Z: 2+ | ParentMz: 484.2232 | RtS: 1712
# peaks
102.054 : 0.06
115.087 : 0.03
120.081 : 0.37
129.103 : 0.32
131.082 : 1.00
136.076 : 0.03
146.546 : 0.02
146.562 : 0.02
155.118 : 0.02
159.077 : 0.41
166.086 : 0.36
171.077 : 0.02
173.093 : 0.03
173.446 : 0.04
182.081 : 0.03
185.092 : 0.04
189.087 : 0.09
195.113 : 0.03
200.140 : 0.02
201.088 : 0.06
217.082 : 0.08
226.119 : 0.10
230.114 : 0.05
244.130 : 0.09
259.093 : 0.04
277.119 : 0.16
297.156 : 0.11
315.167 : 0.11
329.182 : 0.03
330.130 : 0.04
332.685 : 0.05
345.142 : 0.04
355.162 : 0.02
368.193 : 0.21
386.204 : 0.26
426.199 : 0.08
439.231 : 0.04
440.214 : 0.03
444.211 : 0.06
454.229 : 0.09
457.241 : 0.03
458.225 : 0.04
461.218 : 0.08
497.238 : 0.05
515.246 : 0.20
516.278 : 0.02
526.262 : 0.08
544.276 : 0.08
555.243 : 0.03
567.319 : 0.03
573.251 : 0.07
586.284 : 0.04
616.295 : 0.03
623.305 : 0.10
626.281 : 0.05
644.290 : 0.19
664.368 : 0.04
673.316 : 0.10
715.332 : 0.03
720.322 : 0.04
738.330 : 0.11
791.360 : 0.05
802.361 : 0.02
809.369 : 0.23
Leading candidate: SAADKAEEF
Estimated probability: 99%
Other possibilities: none found
Modified residues: none
Elemental formula: C41H62N10O17
Precursor neutral mass: 966.432 Da
Explained peaks: 166.086 -> y1+ | 623.305 -> y5+ | 738.330 -> y6+ | 809.369 -> y7+ | 159.077 -> b2+ | 230.114 -> b3+ | 345.142 -> b4+ | 544.276 -> b6+ | 673.316 -> b7+ | 802.361 -> b8+ | 277.119 -> y2-H2O+ | 720.322 -> y6-H2O+ | 791.360 -> y7-H2O+ | 526.262 -> b6-H2O+ | 131.082 -> a2+ | 516.278 -> a6+ | 173.093 -> int AE-CO | 200.140 -> int KA | 201.088 -> int AE | 244.130 -> int DK | 259.093 -> int EE | 315.167 -> int ADK | 329.182 -> int KAE | 330.130 -> int AEE | 386.204 -> int AADK | 444.211 -> int DKAE | 458.225 -> int KAEE | 102.054 -> E immonium | 120.081 -> F immonium

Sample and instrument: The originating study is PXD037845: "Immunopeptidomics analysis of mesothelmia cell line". The origin of the sample is Homo sapiens. These are peptides measured without any protease digest. The mass spectrometer was Orbitrap Fusion.